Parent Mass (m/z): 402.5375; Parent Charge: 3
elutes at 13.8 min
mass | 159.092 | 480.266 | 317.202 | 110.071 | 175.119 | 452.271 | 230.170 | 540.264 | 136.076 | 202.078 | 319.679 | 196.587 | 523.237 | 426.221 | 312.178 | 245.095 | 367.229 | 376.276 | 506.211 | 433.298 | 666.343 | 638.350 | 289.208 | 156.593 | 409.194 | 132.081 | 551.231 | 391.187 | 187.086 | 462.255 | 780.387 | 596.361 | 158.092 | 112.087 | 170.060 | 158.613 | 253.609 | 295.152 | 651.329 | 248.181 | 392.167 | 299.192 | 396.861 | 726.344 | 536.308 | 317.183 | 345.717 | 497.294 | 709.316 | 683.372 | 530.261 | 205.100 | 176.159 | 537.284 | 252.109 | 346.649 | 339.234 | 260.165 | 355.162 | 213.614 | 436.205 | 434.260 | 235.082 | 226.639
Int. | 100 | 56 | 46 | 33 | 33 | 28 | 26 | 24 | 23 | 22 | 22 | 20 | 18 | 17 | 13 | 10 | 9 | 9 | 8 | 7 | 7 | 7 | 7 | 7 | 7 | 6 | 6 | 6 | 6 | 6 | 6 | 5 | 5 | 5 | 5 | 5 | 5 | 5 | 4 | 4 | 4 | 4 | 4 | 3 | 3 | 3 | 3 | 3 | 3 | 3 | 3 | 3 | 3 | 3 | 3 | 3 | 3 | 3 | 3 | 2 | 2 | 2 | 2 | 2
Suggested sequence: (tmt)-SYWNNHR
Match probability: 0.99
Modifications: a TMT 6/10/11-plex tag on the N-terminus
Molecular formula: C51[13C]4H77N16[15N]O14
Calculated monoisotopic mass: 1204.5940 Da
Error: -2.8 ppm
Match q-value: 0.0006
Observed mass: 1204.591 Da
Order taken from the database: none
Assignments: 110.071 [imm H], 112.087 [imm R-NH3], 136.076 [imm Y], 156.593 [y2++], 158.092 [y1-NH3+], 159.092 [imm W], 175.119 [y1+], 205.100 [y3-NH3++], 213.614 [y3++], 230.170 [intact tag], 252.109 [int. NH], 289.208 [a1+], 295.152 [y2-NH3+], 312.178 [y2+], 317.202 [b1+], 355.162 [y5-NH3++], 396.861 [parent-NH3+++], 409.194 [y3-NH3+], 426.221 [y3+], 452.271 [a2+], 462.255 [b2-H2O+], 480.266 [b2+], 523.237 [y4-NH3+], 540.264 [y4+], 638.350 [a3+], 666.343 [b3+], 709.316 [y5-NH3+], 726.344 [y5+], 780.387 [b4+]

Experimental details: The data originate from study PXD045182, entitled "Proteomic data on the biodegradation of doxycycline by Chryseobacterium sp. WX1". The sample is from Chryseobacterium sp. P567. Sample conditions: strain: WX1; material: cells; time: 24 h; medium: doxycycline degradation medium. The proteins had been digested by trypsin. Recorded with HCD fragmentation (instrument: Orbitrap Exploris 480).